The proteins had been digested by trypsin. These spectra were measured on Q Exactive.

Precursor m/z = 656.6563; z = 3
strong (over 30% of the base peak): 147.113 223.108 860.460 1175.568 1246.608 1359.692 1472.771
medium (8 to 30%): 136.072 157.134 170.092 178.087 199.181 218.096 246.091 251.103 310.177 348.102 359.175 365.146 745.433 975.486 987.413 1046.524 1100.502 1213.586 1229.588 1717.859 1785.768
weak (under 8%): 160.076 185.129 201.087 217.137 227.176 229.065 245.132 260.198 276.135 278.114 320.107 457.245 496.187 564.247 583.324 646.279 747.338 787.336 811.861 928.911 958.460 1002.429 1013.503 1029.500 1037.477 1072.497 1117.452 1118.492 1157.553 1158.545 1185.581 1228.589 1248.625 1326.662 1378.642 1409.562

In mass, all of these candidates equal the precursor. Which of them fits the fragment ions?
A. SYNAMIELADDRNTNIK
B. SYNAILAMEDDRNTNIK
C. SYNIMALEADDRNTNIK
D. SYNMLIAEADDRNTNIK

Choose D, SYNMLIAEADDRNTNIK. Ion types: b and y; matched: 10 for A, 9 for B, 12 for C and 15 for D.

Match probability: 99%
Interpreted peaks:
147.113  y1
260.198  y2
745.433  y6
860.460  y7
975.486  y8
1046.524  y9
1175.568  y10
1246.608  y11
1359.692  y12
1472.771  y13
1717.859  y15
251.103  b2
365.146  b3
496.187  b4
747.338  b13 2+
958.460  y8-NH3
1029.500  y9-NH3
1157.553  y10-H2O
1158.545  y10-NH3
1228.589  y11-H2O
1229.588  y11-NH3
223.108  a2
157.134  internal IA-CO
185.129  internal IA
199.181  internal LI-CO
201.087  internal AE
217.137  internal ML-CO
218.096  internal NM-CO
227.176  internal LI
245.132  internal ML
246.091  internal NM
278.114  internal YN
359.175  internal NML